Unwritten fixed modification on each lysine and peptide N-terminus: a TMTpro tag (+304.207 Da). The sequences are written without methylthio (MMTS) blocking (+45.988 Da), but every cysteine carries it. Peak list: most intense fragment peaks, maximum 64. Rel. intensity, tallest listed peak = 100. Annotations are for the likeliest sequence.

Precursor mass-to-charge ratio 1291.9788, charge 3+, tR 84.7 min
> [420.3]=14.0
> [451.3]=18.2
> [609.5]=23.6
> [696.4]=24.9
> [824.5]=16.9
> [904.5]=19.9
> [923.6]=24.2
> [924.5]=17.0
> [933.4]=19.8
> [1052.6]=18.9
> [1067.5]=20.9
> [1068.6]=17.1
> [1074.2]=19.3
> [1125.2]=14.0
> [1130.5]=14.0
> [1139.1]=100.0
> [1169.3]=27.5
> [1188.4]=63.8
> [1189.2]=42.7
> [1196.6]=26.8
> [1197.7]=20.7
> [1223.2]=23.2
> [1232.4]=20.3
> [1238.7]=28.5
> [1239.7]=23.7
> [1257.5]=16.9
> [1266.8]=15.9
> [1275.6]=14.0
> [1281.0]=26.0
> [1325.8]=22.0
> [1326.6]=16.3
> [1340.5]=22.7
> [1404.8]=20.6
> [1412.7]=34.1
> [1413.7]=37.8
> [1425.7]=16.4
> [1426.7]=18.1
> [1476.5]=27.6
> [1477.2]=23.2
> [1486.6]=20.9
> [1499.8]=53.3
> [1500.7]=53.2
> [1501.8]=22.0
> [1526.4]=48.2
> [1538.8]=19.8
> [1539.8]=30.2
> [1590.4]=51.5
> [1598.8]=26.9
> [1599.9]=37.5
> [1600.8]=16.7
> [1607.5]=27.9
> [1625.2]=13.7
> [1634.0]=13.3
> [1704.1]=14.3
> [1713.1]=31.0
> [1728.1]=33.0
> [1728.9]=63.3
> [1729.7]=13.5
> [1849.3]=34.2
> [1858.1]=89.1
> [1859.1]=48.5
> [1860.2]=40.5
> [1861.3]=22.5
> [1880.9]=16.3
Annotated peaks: 451.3 -> y1 +K, 609.5 -> y3 +SA, 696.4 -> y4 +S, 824.5 -> y5 +Q, 923.6 -> y6 +V, 1052.6 -> y7 +E, 1238.7 -> y9 +GQ[+0.9840], 1325.8 -> y10 +S, 1412.7 -> y11 +S, 1499.8 -> y12 +S, 1598.8 -> y13 +V, 933.4 -> y15^2 +HE, 1728.1 -> y28^2, 420.3 -> b1 +D, 904.5 -> b5, 1067.5 -> b6 +Y, 1196.6 -> b7 +E, 1425.7 -> b9 +TQ, 1538.8 -> b10 +I, 1880.9 -> b13 +TQI, 1074.2 -> b15^2 +EH, 1188.4 -> b17^2 +EV, 1476.5 -> b23^2, 1477.2 -> y24-NH3^2 or y24-H2O^2, 924.5 -> y6 iso1, 1068.6 -> b6 iso1, 1197.7 -> b7 iso1, 1239.7 -> y9 iso1, 1326.6 -> y10 iso1, 1413.7 -> y11 iso1, 1426.7 -> b9 iso1, 1500.7 -> y12 iso1
Plausible peptides:
1. DIENQYETQITQIEHEVSSSGQ[+0.9840]EVQSSAK (confidence 95%)
Chemical formula: C151[13C]14H263N39[15N]4O63; Monoisotopic mass: 3872.9049 Da; Intensity explained: 45%; Cleavages seen: 20 of 28; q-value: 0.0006; Neutral mass: 3872.915 Da; Stretches of unproven order: I2-Q5, T8-Q9, T11-I13, G21-Q22, S27-A28

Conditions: Species: Homo sapiens. Digestion was done with trypsin. Note that the data were acquired on Orbitrap Fusion Lumos with CID fragmentation. The fragment scans are low resolution (about ±0.5 m/z).